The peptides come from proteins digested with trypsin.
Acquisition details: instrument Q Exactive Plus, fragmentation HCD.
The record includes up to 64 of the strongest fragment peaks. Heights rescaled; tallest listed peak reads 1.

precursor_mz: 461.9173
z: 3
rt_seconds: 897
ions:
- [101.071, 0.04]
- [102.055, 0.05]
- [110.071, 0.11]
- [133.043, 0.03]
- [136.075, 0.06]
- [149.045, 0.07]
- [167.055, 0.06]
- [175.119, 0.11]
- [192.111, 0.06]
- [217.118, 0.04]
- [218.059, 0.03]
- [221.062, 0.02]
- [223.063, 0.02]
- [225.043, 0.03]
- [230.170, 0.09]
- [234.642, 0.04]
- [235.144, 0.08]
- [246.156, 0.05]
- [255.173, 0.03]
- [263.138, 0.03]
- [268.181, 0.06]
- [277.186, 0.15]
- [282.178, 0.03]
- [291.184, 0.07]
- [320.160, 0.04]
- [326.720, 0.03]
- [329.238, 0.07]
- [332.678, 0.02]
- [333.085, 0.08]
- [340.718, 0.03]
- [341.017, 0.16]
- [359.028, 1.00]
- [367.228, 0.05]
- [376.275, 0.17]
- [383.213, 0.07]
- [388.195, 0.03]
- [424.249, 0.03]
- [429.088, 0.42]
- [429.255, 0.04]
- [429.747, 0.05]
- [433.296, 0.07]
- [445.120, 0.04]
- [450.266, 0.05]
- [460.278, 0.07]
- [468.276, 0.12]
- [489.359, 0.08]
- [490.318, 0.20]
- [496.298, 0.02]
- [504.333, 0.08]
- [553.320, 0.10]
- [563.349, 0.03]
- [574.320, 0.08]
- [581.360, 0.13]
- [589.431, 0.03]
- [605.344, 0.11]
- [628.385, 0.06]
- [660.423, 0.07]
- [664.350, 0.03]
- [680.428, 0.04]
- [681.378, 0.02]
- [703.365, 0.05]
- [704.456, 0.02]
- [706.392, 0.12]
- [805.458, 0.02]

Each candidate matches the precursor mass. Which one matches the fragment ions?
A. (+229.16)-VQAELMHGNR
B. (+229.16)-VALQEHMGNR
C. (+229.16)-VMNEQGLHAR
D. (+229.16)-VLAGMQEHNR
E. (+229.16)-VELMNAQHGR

Candidate C: (+229.16)-VMNEQGLHAR.

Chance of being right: 99%
Peak annotations: 175.12 = y(1)+, 246.16 = y(2)+, 383.21 = y(3)+, 192.11 = y(3)++, 496.30 = y(4)+, 553.32 = y(5)+, 681.38 = y(6)+, 329.24 = b(1)+, 460.28 = b(2)+, 574.32 = b(3)+, 703.37 = b(4)+, 664.35 = y(6)-NH3+, 332.68 = y(6)-NH3++, 101.07 = imm. Q, 102.06 = imm. E, 110.07 = imm. H, 230.17 = tag ion